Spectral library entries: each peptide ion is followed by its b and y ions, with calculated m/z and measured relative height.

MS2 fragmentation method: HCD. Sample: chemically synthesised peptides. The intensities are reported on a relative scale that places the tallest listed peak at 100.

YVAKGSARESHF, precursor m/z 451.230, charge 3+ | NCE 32
[166.0863,17] y1
[263.1390,20] b2
[303.1452,7] y2
[334.1761,2] b3
[390.1772,5] y3
[417.1987,1] y7^2
[445.7094,26] y8^2
[509.7569,44] y9^2
[525.2723,3] b10^2
[545.2755,100] y10^2
[593.8018,6] b11^2
[594.8096,22] y11^2
[675.3209,2] y5
[746.3580,4] y6
[833.3900,7] y7
[890.4115,67] y8
[1018.5065,4] y9

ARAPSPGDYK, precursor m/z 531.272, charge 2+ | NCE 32
[147.1128,26] y1
[228.1455,4] b2
[299.1826,4] b3
[310.1761,72] y2
[376.6879,4] b8^2
[483.2674,17] b5
[579.2773,9] y5
[637.3416,4] b7
[752.3686,100] b8
[763.3621,4] y7
[834.3992,4] y8
[915.4319,11] b9

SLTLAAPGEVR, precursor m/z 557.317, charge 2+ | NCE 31
[175.1190,8] y1
[201.1234,29] b2
[274.1874,16] y2
[279.1557,4] y5^2
[302.1711,25] b3
[314.6743,2] y6^2
[415.2551,3] b4
[460.2514,2] y4
[486.2922,4] b5
[557.3042,100] y5
[628.3413,58] y6
[699.3784,89] y7
[812.4625,25] y8
[913.5101,25] y9